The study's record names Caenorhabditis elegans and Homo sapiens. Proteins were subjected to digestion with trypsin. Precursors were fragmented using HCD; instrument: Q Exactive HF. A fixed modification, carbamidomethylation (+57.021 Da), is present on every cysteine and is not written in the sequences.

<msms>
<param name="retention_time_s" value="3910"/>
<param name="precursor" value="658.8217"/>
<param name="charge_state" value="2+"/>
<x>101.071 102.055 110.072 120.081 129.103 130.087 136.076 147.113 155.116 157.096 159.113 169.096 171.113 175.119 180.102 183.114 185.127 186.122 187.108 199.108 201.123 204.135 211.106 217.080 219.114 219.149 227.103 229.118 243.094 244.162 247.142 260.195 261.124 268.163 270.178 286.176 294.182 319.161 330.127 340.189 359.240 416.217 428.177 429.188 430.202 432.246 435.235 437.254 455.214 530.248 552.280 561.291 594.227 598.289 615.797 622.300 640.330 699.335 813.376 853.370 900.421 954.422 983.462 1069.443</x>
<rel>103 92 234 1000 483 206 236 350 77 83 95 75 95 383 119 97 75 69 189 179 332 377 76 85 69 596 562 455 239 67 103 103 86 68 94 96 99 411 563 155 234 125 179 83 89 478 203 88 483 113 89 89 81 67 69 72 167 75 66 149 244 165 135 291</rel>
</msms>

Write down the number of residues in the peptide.
Its length is 11 residues.

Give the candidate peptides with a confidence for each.
GVIM[+15.9949]SNTYPYR, 99%

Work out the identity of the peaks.
a2 (129.103) | Y immonium (136.076) | b2 (157.096) | y1 (175.119) | b3 (270.178) | y3 (435.235) | y4 (598.289) | y5 (699.335) | y6 (813.376) | y7 (900.421)

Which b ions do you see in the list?
b2 and b3.

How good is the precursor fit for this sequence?
With a calculated m/z of 658.8188, the error comes to +4.4 ppm.

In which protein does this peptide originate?
CUB_2 domain-containing protein (C49C3.9, Q9XUF6, Caenorhabditis elegans), residues 368 to 378.

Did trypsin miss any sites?
Missed sites: 0.